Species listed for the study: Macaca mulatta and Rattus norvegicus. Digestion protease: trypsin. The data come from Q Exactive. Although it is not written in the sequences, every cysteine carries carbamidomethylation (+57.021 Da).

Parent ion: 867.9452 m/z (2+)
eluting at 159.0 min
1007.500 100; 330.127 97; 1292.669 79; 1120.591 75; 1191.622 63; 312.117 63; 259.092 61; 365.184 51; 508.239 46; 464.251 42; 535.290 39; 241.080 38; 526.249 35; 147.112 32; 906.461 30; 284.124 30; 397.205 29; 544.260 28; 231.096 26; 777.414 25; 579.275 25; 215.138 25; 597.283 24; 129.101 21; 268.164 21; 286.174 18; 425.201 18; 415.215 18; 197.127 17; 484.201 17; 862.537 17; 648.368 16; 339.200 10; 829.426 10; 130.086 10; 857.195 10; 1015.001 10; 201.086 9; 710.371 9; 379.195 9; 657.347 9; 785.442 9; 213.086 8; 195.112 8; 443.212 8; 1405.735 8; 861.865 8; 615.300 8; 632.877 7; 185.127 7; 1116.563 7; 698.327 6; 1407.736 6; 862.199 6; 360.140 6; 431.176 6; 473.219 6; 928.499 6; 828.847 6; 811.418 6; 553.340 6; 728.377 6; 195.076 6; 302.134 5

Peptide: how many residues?
16 residues.

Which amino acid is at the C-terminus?
Lysine (K)

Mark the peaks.
- y1-H2O, 129.101
- y1-NH3, 130.086
- y1, 147.112
- AL internal, 185.127
- LT-H2O internal, 197.127
- EA internal, 201.086
- LT internal, 215.138
- a2, 231.096
- b2-H2O, 241.080
- b2, 259.092
- ALT-H2O internal, 268.164
- ALT internal, 286.174
- a3, 302.134
- b3-H2O, 312.117
- b3, 330.127
- TEE internal, 360.140
- y3, 365.184
- a4, 415.215
- b4-H2O, 425.201
- b4, 443.212
- y4, 464.251
- ITEE internal, 473.219
- b5-H2O, 526.249
- y5, 535.290
- b5, 544.260
- b6-H2O, 597.283
- b6, 615.300
- y6, 648.368
- b7-H2O, 710.371
- b7, 728.377
- y7, 777.414
- b8-H2O, 811.418
- b8, 829.426
- y8, 906.461
- y9, 1007.500
- y10, 1120.591
- y11, 1191.622
- y12, 1292.669

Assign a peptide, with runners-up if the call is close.
EEALTAITEELAVSMK
Chance of being right: 0.99

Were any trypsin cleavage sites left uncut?
No site was missed.

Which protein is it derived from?
Neurofilament medium polypeptide (NEFM, F6XT64, Macaca mulatta), residues 471 to 486; it is shared, with other genes numbering 1.

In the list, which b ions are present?
b2, b3, b4, b5, b6, b7 and b8.